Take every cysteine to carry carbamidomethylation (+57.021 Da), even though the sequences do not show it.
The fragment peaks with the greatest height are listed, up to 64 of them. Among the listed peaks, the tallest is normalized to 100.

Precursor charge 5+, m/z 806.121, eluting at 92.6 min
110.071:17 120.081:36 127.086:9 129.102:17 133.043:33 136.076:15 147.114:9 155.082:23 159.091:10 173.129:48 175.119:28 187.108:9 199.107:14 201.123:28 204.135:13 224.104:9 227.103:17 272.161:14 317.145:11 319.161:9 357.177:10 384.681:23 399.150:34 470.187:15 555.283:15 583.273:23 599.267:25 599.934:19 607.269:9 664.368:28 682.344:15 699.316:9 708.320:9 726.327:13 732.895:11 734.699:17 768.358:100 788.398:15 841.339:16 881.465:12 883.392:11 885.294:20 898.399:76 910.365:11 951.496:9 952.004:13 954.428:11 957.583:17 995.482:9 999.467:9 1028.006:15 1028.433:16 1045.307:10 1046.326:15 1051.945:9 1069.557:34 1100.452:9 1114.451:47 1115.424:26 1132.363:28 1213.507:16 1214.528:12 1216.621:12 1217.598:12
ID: [+43.0058]-GDGWHCECSPGSCGPGLDCVPEGDALVCADPCQAHR
Conf.: very low, 35%
Measured neutral mass: 4025.569 Da
What each peak is: 768.358: y6; 898.399: y16 2+; 1114.451: y9; 399.150: internal-PEGD; 133.043: immonium C(cam); 175.119: y1; 1132.363: b9; 599.267: y16 3+; 583.273: internal-PEGDAL; 384.681: y6 2+; 885.294: b7; 110.071: immonium H; 1213.507: y10; 470.187: internal-PEGDA; 883.392: y7; 954.428: y8; 1045.307: b8; 159.091: immonium W; 357.177: internal-GDAL; 699.316: y12 2+; 607.269: y10 2+

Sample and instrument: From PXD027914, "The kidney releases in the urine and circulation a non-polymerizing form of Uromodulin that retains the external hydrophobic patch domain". Organism: Homo sapiens. The sample: material: urine; method: Orbitrap Exploris 480, FAIMS 3 compensation voltages, 180 min gradient. Digestion: trypsin. Fragmentation was carried out by HCD.